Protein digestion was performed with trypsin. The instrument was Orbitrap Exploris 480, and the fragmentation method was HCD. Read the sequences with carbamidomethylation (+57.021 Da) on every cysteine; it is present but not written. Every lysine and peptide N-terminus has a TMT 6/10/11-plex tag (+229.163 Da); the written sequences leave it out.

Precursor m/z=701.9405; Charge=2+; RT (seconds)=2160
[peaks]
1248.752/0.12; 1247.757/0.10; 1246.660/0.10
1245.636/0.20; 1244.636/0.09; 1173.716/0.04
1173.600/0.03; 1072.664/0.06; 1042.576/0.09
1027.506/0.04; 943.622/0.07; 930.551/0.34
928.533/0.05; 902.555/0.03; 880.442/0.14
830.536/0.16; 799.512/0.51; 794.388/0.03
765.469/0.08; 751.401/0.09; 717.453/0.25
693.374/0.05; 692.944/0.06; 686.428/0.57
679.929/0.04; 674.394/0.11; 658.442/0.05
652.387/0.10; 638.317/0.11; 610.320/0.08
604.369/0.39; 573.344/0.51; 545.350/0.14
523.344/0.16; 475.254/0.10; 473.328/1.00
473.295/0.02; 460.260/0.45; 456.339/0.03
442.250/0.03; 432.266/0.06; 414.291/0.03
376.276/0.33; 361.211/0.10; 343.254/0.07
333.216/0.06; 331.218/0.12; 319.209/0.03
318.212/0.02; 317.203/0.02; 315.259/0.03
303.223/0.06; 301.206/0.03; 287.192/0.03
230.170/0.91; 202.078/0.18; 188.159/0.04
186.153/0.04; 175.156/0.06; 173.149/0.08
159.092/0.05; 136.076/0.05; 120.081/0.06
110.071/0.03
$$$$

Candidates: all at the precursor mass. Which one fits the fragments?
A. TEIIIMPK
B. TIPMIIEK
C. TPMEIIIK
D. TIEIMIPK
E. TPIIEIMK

Choice A (TEIIIMPK). In terms of matched b and y ions, the counts are 13 for A, 3 for B, 3 for C, 9 for D and 3 for E.

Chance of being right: 0.99
Peak assignments:
mz,ion
376.276,y1
473.328,y2
604.369,y3
717.453,y4
830.536,y5
943.622,y6
1072.664,y7
331.218,b1
460.260,b2
573.344,b3
686.428,b4
799.512,b5
930.551,b6
442.250,b2-H2O
303.223,a1
432.266,a2
545.350,a3
902.555,a6
230.170,cleaved tag